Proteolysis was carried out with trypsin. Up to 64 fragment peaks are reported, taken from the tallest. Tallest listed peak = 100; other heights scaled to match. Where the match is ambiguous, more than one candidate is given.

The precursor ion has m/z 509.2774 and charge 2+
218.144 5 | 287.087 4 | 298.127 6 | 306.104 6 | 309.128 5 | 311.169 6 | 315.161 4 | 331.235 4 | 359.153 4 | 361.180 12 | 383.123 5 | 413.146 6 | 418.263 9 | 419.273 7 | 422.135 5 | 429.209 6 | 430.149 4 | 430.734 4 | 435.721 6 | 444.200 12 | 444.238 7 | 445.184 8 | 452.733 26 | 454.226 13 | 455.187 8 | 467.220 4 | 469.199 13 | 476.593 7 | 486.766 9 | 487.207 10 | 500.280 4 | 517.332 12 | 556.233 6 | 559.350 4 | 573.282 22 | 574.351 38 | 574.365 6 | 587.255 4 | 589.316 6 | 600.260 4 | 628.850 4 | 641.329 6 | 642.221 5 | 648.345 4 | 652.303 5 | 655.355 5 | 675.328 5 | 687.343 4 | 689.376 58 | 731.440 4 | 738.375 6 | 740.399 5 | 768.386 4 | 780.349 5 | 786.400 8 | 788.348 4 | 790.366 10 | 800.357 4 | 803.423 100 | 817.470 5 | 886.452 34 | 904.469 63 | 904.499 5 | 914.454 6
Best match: ITNDGVSIAK
Estimated probability: 99%
Could also be: n/a
Mods: none
Calculated monoisotopic mass: 1016.5502 Da
Error: -9.8 ppm
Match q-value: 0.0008
Neutral mass: 1016.540 Da
Termini: one end was not made by the enzyme
Residues the ladder does not order: I8-K10
Fragment assignments: 803.423 is y8; 904.469 is y9; 689.376 is y7; 574.351 is y6; 886.452 is y9-H2O; 452.733 is y9²⁺; 444.200 is b4; 517.332 is y5; 418.263 is y4; 786.400 is y8-NH3; 311.169 is b3-H2O; 359.153 is internal DGVS; 331.235 is y3; 500.280 is precursor-H2O²⁺